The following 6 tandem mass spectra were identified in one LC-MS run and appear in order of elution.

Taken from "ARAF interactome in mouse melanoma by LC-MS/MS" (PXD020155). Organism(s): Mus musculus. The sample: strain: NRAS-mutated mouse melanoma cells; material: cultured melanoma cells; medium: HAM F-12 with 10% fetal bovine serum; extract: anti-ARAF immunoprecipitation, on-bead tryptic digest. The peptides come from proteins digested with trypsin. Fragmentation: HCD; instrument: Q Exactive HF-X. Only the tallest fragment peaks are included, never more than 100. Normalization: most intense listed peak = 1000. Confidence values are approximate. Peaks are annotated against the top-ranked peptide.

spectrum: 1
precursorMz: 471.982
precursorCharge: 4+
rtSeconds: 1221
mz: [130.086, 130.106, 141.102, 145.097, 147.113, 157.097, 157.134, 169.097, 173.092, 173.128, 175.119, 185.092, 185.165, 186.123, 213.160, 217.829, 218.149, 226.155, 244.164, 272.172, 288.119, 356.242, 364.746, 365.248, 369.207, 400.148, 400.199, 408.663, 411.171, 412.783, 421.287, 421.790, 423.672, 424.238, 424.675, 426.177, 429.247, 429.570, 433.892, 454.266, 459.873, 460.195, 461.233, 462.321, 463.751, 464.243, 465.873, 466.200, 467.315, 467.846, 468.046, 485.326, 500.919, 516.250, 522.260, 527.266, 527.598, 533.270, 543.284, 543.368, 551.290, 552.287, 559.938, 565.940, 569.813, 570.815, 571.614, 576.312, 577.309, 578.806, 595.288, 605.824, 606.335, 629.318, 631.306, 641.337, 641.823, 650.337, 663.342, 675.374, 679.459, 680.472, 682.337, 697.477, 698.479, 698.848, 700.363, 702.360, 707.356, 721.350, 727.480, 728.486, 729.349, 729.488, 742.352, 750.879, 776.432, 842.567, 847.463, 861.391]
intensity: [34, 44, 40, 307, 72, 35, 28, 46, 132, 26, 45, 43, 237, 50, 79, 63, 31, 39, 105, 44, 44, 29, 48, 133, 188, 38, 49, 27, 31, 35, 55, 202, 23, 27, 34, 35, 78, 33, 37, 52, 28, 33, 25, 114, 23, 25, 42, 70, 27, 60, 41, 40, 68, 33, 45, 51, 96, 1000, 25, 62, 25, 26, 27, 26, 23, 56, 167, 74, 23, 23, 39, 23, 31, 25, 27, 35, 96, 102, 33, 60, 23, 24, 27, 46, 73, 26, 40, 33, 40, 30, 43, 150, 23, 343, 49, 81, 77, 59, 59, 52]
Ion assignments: 533.270 = y14^3, 145.097 = a2, 369.207 = y6^2, 571.614 = y15^3, 173.092 = b2, 650.337 = y11^2, 641.823 = y11-NH3^2, 750.879 = y13^2, 500.919 = y13^3, 175.119 = y1, 288.119 = b3, 707.356 = y12^2, 595.288 = y16^3, 433.892 = y11^3, 641.337 = y11-H2O^2, 698.848 = y12-NH3^2
Match: TADPSNPGRHDSVGRYR
Probability correct: 0.99
Calculated monoisotopic mass: 1883.8987 Da; Organism: Mus musculus

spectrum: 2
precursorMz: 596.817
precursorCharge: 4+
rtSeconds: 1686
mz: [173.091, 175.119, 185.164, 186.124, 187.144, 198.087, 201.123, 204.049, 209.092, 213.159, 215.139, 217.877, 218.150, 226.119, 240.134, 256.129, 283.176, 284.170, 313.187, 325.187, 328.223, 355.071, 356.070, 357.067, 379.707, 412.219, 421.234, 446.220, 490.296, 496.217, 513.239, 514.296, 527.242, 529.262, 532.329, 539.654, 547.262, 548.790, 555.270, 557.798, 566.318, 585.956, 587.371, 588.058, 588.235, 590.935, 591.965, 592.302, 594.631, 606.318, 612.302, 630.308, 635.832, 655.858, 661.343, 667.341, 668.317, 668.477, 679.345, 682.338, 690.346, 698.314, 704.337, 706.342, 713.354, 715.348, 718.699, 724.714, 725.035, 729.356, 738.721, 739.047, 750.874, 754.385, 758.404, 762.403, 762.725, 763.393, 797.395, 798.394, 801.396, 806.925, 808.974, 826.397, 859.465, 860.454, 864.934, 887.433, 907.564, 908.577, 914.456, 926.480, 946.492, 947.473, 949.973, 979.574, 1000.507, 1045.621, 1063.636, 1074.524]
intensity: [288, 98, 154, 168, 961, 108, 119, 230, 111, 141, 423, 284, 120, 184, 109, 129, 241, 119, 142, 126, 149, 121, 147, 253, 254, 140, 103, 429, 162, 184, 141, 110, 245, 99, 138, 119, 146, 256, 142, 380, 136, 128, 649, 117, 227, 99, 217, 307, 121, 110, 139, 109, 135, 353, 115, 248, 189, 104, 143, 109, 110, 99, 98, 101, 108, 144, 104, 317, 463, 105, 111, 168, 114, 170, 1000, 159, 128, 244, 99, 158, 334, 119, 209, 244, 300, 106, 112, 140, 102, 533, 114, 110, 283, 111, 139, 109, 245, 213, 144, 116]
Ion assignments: 758.404 = y7, 446.220 = y4, 557.798 = b10^2, 655.858 = b12^2, 592.302 = prec-H2O^4, 859.465 = b7, 946.492 = y9, 548.790 = b10-H2O^2, 379.707 = b6^2, 763.393 = b14^2, 591.965 = y17^3, 754.385 = b14-H2O^2, 679.345 = y13^2, 887.433 = y17^2, 635.832 = y12^2, 256.129 = int(PAS), 1074.524 = y10, 661.343 = y6, 606.318 = b11^2, 514.296 = b4, 240.134 = b2-H2O, 421.234 = b7-H2O^2, 706.342 = y14-NH3^2, 529.262 = y10-NH3^2
Match: KEQKPFTPASPVQSTPSKPSDK
Probability correct: 0.99
Calculated monoisotopic mass: 2383.2383 Da; Organism: Mus musculus

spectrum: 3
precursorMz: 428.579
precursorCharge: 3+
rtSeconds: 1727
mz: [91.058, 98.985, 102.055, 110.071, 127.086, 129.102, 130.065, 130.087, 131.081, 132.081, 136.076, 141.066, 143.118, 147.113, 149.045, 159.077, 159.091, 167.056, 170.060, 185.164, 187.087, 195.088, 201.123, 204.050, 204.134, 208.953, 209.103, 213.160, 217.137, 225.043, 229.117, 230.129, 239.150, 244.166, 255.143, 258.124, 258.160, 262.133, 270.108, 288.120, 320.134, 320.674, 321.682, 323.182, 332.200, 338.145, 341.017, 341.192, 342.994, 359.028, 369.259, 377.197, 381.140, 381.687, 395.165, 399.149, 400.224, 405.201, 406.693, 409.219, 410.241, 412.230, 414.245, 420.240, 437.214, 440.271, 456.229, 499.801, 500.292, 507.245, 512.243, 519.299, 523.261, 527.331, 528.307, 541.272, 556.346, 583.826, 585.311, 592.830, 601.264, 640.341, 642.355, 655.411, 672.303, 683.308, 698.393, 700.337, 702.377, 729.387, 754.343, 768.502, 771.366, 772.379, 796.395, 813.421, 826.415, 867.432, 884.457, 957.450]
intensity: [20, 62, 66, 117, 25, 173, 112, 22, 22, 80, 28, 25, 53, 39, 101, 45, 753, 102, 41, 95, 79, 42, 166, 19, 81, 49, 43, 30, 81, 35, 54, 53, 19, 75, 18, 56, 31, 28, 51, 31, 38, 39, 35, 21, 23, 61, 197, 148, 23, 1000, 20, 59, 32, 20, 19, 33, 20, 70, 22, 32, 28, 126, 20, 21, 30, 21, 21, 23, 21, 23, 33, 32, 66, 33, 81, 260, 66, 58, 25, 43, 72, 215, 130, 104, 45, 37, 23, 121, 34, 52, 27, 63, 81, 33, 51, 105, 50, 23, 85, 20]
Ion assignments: 129.102 = y1-H2O, 201.123 = a2, 655.411 = y6, 528.307 = y10^2, 244.166 = y2, 102.055 = E immonium, 556.346 = y5, 768.502 = y7, 583.826 = y11-H2O^2, 229.117 = b2, 592.830 = y11^2, 147.113 = y1, 519.299 = y10-H2O^2, 410.241 = y4-H2O, 499.801 = y9^2, 130.087 = y1-NH3, 440.271 = y8-H2O^2
Match: VEGTEIVKPSPK
Probability correct: 0.90
Calculated monoisotopic mass: 1282.7133 Da; Organism: Mus musculus
Likely also present: IVRASNGDAWVEAHGK, 4+, precursor 428.22. Ions: 204.134 = y2, 213.160 = b2, 341.192 = y3, 369.259 = b3, 412.230 = y4, 527.331 = b5, 541.272 = y5, 640.341 = y6, 698.393 = b7, 813.421 = b8, 884.457 = b9

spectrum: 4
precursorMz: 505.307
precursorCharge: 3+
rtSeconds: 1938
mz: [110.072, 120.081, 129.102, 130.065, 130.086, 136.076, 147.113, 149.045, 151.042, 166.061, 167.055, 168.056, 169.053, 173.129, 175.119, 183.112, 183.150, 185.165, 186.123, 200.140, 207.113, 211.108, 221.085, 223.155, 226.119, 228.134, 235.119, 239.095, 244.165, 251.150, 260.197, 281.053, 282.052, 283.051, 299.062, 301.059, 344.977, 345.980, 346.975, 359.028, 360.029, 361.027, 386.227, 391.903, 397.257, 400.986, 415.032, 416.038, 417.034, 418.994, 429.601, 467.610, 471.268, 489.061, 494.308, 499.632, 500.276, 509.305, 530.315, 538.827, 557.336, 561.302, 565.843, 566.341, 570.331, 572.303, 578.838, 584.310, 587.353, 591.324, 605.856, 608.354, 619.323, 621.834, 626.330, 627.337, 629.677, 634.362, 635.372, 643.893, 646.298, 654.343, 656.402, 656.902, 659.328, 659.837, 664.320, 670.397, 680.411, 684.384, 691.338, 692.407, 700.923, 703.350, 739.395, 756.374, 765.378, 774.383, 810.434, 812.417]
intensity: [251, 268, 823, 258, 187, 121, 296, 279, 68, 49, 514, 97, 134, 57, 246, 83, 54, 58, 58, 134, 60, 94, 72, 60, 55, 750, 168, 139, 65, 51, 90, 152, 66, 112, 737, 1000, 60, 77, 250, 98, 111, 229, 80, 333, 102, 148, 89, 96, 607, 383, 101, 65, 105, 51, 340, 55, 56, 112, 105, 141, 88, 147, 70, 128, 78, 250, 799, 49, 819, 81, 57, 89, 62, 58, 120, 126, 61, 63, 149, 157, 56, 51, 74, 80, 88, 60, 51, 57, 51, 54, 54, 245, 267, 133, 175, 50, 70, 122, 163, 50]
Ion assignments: 587.353 = y10^2, 578.838 = y10-NH3^2, 228.134 = b2, 391.903 = y10^3, 175.119 = y1, 692.407 = y12-NH3^2, 643.893 = y11^2, 538.827 = y9^2, 200.140 = a2, 530.315 = y9-NH3^2, 429.601 = y11^3, 211.108 = b2-NH3, 467.610 = y12^3, 670.397 = b12^2, 499.632 = prec-NH3^3
Match: INIPPQRGPRPIR
Probability correct: 0.90
Calculated monoisotopic mass: 1512.9001 Da; Organism: Mus musculus

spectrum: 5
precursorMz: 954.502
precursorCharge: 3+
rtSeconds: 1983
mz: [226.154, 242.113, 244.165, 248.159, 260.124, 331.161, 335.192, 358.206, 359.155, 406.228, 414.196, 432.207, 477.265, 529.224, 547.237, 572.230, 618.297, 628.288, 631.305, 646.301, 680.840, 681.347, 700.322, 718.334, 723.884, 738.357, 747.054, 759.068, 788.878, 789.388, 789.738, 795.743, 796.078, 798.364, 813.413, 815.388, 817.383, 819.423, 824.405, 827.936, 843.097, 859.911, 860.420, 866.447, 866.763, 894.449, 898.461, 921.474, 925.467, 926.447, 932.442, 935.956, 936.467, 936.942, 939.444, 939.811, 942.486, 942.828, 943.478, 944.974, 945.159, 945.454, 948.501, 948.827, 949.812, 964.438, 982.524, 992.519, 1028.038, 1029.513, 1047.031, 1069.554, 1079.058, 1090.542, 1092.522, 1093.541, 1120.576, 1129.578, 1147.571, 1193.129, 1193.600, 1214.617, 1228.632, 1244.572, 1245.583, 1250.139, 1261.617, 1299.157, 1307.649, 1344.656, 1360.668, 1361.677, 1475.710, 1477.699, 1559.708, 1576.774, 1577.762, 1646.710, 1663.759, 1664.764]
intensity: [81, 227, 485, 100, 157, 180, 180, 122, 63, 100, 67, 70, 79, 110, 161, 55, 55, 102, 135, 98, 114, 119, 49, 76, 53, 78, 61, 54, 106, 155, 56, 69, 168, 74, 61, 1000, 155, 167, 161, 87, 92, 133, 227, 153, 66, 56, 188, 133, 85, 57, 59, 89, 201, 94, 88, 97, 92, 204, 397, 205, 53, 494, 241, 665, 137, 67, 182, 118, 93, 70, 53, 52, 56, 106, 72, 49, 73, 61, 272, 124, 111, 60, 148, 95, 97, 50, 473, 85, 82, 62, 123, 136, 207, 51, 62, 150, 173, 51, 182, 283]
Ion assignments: 948.827 = prec-NH3^3, 948.501 = prec-H2O^3, 898.461 = b7, 982.524 = y19^2, 335.192 = y3, 819.423 = b14-NH3^2, 1228.632 = b22^2, 1193.129 = b21^2, 992.519 = b17^2, 248.159 = y2, 406.228 = y4, 1028.038 = b18^2, 827.936 = b14^2, 1299.157 = b24-NH3^2, 1307.649 = b24^2, 477.265 = y5, 1120.576 = y11, 1344.656 = y13, 1047.031 = y20^2, 723.884 = b12^2, 1069.554 = b19-H2O^2
Match: LQRLEEEHRAALAHSEIATTQAASTK
Probability correct: 0.90
Calculated monoisotopic mass: 2860.4791 Da; Organism: Mus musculus
Likely also present: STAATDVNGFKPSGSENPK, 2+, precursor 953.96. Ions: 244.165 = y2, 260.124 = b3, 331.161 = b4, 358.206 = y3, 432.207 = b5, 547.237 = b6, 631.305 = y6, 646.301 = b7, 718.334 = y7, 815.388 = y8, 943.478 = y9, 964.438 = b10, 1090.542 = y10, 1092.522 = b11, 1147.571 = y11, 1261.617 = y12, 1475.710 = y14, 1663.759 = b17

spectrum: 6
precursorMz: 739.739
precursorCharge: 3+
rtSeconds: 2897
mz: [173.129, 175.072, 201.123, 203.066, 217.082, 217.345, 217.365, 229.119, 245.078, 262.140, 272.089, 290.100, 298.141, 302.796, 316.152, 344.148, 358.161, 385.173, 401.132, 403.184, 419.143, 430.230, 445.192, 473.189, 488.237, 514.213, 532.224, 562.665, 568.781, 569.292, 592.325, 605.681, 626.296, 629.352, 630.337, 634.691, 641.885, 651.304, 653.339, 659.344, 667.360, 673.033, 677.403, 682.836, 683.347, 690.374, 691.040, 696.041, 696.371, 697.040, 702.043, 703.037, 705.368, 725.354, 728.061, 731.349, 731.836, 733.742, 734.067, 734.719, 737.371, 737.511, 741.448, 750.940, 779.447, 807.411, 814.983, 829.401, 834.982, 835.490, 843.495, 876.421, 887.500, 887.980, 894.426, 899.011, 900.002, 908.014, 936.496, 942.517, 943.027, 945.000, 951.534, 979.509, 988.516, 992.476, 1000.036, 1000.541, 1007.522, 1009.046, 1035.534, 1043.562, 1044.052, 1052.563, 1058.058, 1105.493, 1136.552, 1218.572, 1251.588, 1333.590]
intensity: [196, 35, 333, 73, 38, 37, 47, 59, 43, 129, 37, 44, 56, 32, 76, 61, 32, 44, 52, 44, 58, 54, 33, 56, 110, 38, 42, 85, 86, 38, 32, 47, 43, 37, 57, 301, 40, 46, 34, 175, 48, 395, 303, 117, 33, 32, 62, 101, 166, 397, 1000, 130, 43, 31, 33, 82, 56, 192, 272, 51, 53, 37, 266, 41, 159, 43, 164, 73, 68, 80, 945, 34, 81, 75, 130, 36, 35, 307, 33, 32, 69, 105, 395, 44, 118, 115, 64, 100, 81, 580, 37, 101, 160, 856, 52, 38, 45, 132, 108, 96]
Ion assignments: 702.043 = y19^3, 843.495 = y15^2, 1052.563 = y19^2, 1009.046 = y18^2, 673.033 = y18^3, 951.534 = y17^2, 201.123 = b2, 908.014 = y16^2, 677.403 = y12^2, 634.691 = y17^3, 734.067 = prec-NH3^3, 741.448 = y13^2, 173.129 = a2, 733.742 = prec-H2O^3, 814.983 = y14^2, 1044.052 = y19-NH3^2, 1043.562 = y19-H2O^2, 1000.541 = y18-NH3^2, 835.490 = y15-NH3^2 13C, 316.152 = b3, 203.066 = int(SD), 943.027 = b17^2, 834.982 = y15-NH3^2, 1000.036 = y18-H2O^2, 419.143 = int(SDSE), 298.141 = b3-H2O, 430.230 = y4, 385.173 = b4-H2O, 403.184 = b4, 290.100 = int(SDS), 532.224 = b5, 641.885 = y11^2, 217.082 = int(SE), 514.213 = b5-H2O, 272.089 = int(SDS-H2O), 899.011 = y16-H2O^2, 175.072 = int(SD-CO)
Match: ISDSEGFKANLSLLRRPGEK
Probability correct: 0.99
Calculated monoisotopic mass: 2216.1913 Da; Organism: Mus musculus
Likely also present: DLDELSRYPEDK, 2+, precursor 740.35. Ions: 229.119 = b2, 262.140 = y2, 344.148 = b3, 473.189 = b4, 488.237 = y4, 651.304 = y5, 829.401 = b7, 894.426 = y7, 992.476 = b8, 1007.522 = y8, 1218.572 = b10, 1251.588 = y10, 1333.590 = b11